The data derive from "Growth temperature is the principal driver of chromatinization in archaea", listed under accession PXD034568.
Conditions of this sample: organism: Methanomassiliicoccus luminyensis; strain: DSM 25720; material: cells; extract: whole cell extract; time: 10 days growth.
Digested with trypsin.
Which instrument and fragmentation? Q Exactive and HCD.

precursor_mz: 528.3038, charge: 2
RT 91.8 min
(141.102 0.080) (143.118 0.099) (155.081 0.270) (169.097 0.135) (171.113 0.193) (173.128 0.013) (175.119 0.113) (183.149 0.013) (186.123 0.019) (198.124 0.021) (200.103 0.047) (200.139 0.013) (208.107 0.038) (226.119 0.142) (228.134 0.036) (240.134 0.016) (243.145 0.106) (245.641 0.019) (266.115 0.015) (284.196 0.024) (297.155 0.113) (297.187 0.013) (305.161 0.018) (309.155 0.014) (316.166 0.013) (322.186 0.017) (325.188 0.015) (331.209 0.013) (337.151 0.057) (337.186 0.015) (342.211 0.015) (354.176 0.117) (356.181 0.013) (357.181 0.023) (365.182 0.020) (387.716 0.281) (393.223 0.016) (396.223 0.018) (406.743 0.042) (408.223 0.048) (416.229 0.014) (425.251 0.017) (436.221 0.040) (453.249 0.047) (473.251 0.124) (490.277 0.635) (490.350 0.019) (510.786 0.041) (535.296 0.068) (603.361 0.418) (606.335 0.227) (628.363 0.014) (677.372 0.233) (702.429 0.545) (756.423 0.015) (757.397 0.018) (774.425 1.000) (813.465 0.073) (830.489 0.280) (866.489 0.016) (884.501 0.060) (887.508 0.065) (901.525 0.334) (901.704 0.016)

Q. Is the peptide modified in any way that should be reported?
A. Modifications to report: none.

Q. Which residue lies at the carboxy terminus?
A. Arginine (R).

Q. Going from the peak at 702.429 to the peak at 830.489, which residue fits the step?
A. The distance between the peaks is 128.060, which fits the residue mass of glutamine (Q), 128.059.

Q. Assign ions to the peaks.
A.
ion	m/z
internal PA-CO	141.102
b2	155.081
internal PA	169.097
y1	175.119
a3	198.124
internal AQ	200.103
internal QV-CO	200.139
b3-H2O	208.107
b3	226.119
internal QV	228.134
internal PAQ	297.155
y2-NH3	305.161
internal PAF	316.166
y2	322.186
b4-NH3	337.151
b4	354.176
y3	393.223
internal PAQV	396.223
a5	425.251
b5-NH3	436.221
b5	453.249
y4-NH3	473.251
y4	490.277
y5	603.361
y6	702.429
y7-NH3	813.465
y7	830.489
y8-NH3	884.501
y8	901.525

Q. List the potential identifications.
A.
- GPAQVIPAFR 99%

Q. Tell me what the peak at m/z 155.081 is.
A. What appears at m/z 155.081 is b2, namely the first 2 residues (GP), charge 1+.